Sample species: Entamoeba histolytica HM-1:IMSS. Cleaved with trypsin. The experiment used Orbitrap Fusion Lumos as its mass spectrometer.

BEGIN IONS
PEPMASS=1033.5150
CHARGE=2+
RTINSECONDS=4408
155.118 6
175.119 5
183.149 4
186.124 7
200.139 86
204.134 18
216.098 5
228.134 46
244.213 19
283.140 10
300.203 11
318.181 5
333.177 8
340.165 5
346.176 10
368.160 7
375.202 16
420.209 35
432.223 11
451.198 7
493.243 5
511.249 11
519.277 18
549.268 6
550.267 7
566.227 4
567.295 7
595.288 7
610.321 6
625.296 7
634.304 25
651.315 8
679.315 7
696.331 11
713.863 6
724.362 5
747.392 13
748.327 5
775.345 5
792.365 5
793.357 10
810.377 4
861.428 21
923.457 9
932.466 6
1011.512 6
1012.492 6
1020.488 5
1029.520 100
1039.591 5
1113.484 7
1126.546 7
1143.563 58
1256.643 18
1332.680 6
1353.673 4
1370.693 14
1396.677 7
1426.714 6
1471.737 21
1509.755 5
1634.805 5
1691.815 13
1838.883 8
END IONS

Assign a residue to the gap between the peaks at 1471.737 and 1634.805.
The interval measures 163.068 and matches tyrosine (Y), residue mass 163.063.

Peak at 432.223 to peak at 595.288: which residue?
The residue mass of tyrosine (Y) is 163.063, which matches the gap of 163.065.

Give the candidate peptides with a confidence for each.
1) NIFGYTNINPANLDVSEGK	0.99

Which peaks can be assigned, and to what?
186.124 -> y2-H2O | 200.139 -> a2 | 204.134 -> y2 | 216.098 -> internal TN | 228.134 -> b2 | 283.140 -> internal NPA | 318.181 -> internal IFG | 333.177 -> y3 | 368.160 -> internal FGY | 375.202 -> b3 | 420.209 -> y4 | 432.223 -> b4 | 511.249 -> internal PANLD | 519.277 -> y5 | 567.295 -> a5 | 595.288 -> b5 | 610.321 -> internal PANLDV | 634.304 -> y6 | 679.315 -> b6-NH3 | 696.331 -> b6 | 747.392 -> y7 | 792.365 -> b7-H2O | 793.357 -> b7-NH3 | 810.377 -> b7 | 861.428 -> y8 | 923.457 -> b8 | 932.466 -> y9 | 1011.512 -> y10-H2O | 1012.492 -> y10-NH3 | 1020.488 -> b9-NH3 | 1029.520 -> y10 | 1126.546 -> y11-NH3 | 1143.563 -> y11 | 1256.643 -> y12 | 1353.673 -> y13-NH3 | 1370.693 -> y13 | 1471.737 -> y14 | 1634.805 -> y15 | 1691.815 -> y16 | 1838.883 -> y17

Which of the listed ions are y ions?
y2, y3, y4, y5, y6, y7, y8, y9, y10, y11, y12, y13, y14, y15, y16 and y17.

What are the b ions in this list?
b2, b3, b4, b5, b6, b7 and b8.

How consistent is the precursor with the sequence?
The computed m/z is 1033.5131; the error is therefore +1.8 ppm.

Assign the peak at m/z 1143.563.
For m/z 1143.563, the assignment is y11: the last 11 residues (NPANLDVSEGK), charge 1+.